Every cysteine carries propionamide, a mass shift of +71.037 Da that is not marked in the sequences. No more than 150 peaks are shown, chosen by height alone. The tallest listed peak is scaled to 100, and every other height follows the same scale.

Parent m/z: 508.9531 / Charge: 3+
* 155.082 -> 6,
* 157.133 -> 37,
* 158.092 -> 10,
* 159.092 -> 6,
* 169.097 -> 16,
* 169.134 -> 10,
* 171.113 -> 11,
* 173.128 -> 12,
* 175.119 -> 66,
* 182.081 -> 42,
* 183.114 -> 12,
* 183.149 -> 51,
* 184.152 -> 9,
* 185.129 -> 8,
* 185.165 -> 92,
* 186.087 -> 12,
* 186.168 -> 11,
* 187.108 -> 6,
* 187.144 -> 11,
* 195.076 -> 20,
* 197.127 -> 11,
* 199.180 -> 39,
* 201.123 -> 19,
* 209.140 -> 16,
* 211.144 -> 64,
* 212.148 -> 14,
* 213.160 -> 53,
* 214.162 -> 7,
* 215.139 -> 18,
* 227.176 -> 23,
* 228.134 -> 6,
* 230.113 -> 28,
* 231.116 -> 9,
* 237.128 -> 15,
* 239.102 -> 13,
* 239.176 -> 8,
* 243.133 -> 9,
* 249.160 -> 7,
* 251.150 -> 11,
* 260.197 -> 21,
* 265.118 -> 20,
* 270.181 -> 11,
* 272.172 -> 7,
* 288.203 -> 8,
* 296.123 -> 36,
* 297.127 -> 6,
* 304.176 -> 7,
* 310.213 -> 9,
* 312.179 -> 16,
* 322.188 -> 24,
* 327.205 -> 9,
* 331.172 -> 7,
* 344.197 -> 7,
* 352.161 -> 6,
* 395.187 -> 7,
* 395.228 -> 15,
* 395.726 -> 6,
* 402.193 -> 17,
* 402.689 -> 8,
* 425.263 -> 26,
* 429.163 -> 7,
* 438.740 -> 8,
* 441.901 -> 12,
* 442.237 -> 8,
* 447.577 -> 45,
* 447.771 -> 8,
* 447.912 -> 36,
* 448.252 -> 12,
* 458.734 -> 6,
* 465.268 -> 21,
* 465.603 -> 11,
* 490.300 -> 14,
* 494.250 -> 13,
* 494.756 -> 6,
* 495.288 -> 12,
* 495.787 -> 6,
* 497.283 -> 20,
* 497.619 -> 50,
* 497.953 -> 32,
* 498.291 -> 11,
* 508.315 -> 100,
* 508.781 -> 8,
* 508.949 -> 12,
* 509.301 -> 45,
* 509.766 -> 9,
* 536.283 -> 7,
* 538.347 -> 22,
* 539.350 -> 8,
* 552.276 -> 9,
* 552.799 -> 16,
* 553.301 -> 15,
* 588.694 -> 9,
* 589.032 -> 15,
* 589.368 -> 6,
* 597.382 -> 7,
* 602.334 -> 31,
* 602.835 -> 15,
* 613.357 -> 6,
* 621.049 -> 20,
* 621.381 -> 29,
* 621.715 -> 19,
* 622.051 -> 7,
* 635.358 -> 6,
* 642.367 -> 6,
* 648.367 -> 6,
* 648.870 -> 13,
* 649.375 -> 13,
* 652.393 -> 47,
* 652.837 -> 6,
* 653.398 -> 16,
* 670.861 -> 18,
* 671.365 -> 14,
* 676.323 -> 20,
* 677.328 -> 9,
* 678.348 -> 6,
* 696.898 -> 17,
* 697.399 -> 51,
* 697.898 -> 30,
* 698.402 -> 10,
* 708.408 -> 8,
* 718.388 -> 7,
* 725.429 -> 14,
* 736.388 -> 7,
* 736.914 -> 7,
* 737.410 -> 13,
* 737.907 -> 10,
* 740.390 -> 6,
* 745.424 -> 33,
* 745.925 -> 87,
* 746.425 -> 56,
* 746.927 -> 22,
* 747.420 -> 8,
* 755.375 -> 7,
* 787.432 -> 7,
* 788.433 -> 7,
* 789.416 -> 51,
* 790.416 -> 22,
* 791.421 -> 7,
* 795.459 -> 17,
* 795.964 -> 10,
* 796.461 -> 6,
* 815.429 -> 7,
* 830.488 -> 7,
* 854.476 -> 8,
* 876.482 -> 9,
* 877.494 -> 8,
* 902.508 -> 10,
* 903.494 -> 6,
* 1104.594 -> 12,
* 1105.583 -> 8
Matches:
1. ALHVDLSHNLIHR, probability 0.99
Modified residues: none
Theoretical neutral mass: 1523.8321 Da
Bonds covered: 11 of 12
Protein match: Tsukushi (Tsku, Q8CBR6)
Location: 160-172
Taxon: Mus musculus
Neutral mass: 1523.837 Da
Order taken from the database: A1-L2
Labelled peaks:
157.133  a2
158.092  y1-NH3
175.119  y1
185.129  b2
304.176  b3-H2O
312.179  y2
322.188  b3
352.161  internal HVD
395.228  y6^2
395.726  y6^2 M+1
425.263  y3
438.740  y7^2
447.577  y11^3
447.912  y11^3 M+1
494.250  b9^2
494.756  b9^2 M+1
495.288  y8^2
495.787  y8^2 M+1
508.949  precursor^3
536.283  b5
538.347  y4
539.350  y4 M+1
552.799  y9^2
553.301  y9^2 M+1
602.334  y10^2
602.835  y10^2 M+1
635.358  y5-NH3
652.393  y5
653.398  y5 M+1
670.861  y11^2
671.365  y11^2 M+1
718.388  b7-H2O
876.482  y7
1104.594  y9

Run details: The sample originates from Mus musculus. Recorded for this sample: strain: C2C12A2 myoblast subclone; material: small extracellular vesicles (exosomes) from culture supernatant; extract: ultracentrifugation exosome pellet, SDS-PAGE in-gel trypsin digest. Protease: trypsin. The mass spectrometer used was Orbitrap Exploris 240, with HCD as the fragmentation method.